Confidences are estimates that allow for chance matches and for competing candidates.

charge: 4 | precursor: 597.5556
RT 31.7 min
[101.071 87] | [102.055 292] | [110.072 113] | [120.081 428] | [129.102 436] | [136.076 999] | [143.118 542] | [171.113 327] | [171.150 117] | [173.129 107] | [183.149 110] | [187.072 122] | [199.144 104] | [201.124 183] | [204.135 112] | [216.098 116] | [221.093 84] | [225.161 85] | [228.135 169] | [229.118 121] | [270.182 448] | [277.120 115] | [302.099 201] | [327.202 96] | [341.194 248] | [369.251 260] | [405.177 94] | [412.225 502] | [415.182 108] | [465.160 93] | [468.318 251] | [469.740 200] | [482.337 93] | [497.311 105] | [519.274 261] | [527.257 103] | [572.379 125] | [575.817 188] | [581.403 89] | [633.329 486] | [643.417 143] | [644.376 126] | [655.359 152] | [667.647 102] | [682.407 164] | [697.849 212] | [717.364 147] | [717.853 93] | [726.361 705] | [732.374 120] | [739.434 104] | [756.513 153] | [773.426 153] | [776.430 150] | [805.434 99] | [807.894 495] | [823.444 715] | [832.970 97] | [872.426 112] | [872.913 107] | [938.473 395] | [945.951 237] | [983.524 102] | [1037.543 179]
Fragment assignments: y_2 = 204.14, y_3 = 341.19, y_5 = 527.26, y_6 = 655.36, y_8 = 823.44, y_8^2+ = 412.23, y_9 = 938.47, y_9^2+ = 469.74, y_10 = 1037.54, y_10^2+ = 519.27, y_11^2+ = 575.82, y_12^2+ = 633.33, y_13^2+ = 697.85, y_14^2+ = 726.36, y_15^2+ = 807.89, y_17^2+ = 945.95, b_2 = 171.11, b_3 = 270.18, b_4 = 369.25, b_5 = 497.31, b_6 = 644.38, b_7 = 773.43, y_1-H2O = 129.10, y_8-H2O = 805.43, y_14-NH3^2+ = 717.85, a_2 = 143.12, int. VV-CO = 171.15, int. GE = 187.07, int. VV = 199.14, int. DL-CO = 201.12, int. YG = 221.09, int. VQ = 228.14, int. DL = 229.12, int. FE = 277.12, int. GED = 302.10, int. VVQ = 327.20, int. QFE = 405.18, int. GEDL = 415.18, int. YGED = 465.16, imm(Q) = 101.07, imm(E) = 102.06, imm(H) = 110.07, imm(F) = 120.08, imm(Y) = 136.08
Peptide: GLVVQFEYGEDLVDPAKADHGK
Conf.: firm
Runners-up: n/a
Chemical formula: C107H163N27O35; Calculated mass: 2386.1805 Da; Error: +5.4 ppm; Matched intensity: 82%; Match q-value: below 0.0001; Protein match: DNA-directed RNA polymerase subunit Rpo1N (rpoA1, Q6LXI8); Position in protein: 851-872; Observed mass: 2386.193 Da

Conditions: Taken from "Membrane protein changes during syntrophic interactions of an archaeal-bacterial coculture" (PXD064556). The study covers Nitratidesulfovibrio vulgaris str. Hildenborough and Methanococcus maripaludis S2. The sample: treatment: monoculture; material: whole cells; medium: CCMA medium, anaerobic, 37 °C; time: stationary phase. Protein cleavage by trypsin. The instrument in this experiment was Orbitrap Exploris 480; ions were fragmented by HCD.